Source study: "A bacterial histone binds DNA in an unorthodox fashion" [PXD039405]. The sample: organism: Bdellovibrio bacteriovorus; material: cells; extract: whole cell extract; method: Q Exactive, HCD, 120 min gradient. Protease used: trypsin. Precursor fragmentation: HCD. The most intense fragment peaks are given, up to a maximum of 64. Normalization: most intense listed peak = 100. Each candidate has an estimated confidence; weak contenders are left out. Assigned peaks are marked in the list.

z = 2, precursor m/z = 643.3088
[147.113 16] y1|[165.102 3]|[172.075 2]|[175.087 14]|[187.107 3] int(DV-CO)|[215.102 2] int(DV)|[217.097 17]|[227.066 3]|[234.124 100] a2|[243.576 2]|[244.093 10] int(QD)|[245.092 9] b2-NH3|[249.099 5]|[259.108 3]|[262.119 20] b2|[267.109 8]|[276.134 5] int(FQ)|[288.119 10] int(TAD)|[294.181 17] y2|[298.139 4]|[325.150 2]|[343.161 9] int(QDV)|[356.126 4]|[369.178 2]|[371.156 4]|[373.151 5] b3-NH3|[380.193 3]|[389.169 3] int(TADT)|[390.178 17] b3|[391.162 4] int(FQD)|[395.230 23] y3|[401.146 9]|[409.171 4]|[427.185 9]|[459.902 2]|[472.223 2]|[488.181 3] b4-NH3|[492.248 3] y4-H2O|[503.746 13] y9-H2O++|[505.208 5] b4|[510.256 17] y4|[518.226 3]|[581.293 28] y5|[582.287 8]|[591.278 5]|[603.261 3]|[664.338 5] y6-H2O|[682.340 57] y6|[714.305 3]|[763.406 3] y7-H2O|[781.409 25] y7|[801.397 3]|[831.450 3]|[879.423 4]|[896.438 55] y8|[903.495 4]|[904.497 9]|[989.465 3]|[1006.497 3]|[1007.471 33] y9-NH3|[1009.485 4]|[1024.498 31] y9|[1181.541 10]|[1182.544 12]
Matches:
1. NFQDVTADTFK - confident, 99%
PTMs: none; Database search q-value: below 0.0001; Protein's organism: Bdellovibrio bacteriovorus; Stretches of unproven order: N1-F2